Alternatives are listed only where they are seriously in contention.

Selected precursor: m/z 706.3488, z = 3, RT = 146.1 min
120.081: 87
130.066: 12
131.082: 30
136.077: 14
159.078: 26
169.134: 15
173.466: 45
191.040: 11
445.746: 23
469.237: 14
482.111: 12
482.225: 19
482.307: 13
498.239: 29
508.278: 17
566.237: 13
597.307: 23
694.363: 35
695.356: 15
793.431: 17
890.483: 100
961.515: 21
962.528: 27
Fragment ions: y4 at 508.278 | y5 at 694.363 | y6 at 793.431 | y7 at 890.483 | y7²⁺ at 445.746 | y8 at 961.515 | b2 at 159.078 | a2 at 131.082 | internal-PVWD at 498.239 | internal-PVWDV at 597.307 | immonium F at 120.081 | immonium Y at 136.077
Ranking:
1. SASNYSQLGTFAPVWDVFK, strong
PTMs: none
Error: -0.9 ppm
Bonds covered: 6 of 18
Source protein: F-BAR domain only protein 2 (FCHO2, Q0JRZ9)
Species: Homo sapiens
Neutral mass: 2116.025 Da
Residues whose order the peaks leave open: S1-A2, S3-F11, D16-K19

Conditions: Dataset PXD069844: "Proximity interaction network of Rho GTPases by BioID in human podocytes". The sample was sourced from Homo sapiens. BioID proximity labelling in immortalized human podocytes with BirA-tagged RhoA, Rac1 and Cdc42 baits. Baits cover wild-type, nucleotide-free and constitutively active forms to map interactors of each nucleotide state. Experimental condition: material: immortalized podocytes, streptavidin pulldown; treatment: BioID bait Cdc42; genotype: wild type. The peptides result from digestion with trypsin. Tandem mass spectra were obtained on Orbitrap Fusion.